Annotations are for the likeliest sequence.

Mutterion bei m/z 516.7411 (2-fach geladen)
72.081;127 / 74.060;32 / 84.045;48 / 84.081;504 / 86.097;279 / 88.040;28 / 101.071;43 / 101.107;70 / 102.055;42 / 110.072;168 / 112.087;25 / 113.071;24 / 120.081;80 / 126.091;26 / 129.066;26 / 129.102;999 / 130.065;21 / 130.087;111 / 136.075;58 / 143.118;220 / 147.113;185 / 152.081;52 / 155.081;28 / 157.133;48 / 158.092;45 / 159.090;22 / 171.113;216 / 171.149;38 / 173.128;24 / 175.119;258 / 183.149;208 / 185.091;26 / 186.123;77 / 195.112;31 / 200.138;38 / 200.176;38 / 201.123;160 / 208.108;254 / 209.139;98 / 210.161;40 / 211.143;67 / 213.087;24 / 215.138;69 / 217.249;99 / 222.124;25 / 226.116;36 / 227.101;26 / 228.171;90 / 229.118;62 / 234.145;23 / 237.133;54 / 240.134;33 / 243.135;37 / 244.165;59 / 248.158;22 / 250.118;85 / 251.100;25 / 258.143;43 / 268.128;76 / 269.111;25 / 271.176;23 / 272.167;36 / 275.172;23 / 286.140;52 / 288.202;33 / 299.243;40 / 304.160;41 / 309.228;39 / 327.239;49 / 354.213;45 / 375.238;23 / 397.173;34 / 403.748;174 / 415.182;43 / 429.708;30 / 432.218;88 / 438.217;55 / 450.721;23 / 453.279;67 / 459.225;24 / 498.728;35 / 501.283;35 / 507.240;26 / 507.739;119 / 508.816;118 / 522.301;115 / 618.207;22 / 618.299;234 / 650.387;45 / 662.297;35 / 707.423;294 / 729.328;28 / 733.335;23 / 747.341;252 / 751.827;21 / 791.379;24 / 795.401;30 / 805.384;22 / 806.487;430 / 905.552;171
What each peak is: y1 175.119; y2 304.160; y3 432.218; y4 618.299; y5 747.341; y6²⁺ 438.217; b2 286.140; b3 415.182; b5 729.328; y1-NH3 158.092; y6-NH3²⁺ 429.708; b2-H2O 268.128; b2-NH3 269.111; b3-H2O 397.173; a2 258.143; p-H2O²⁺ 507.739; imm E-H2O 84.045; imm K-NH3 84.081; imm D 88.040; imm Q 101.071; imm K 101.107; imm E 102.055; imm R-NH3 112.087; imm W 159.090
Sequence: (ac)-DKEWQER, likely, 80%

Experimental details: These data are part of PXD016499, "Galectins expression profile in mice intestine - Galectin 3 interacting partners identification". In terms of species, the sample is from Mus musculus. Sample details: strain: C57BL/6; material: jejunum enterocytes. Digest: trypsin. Tandem mass spectra were obtained by HCD.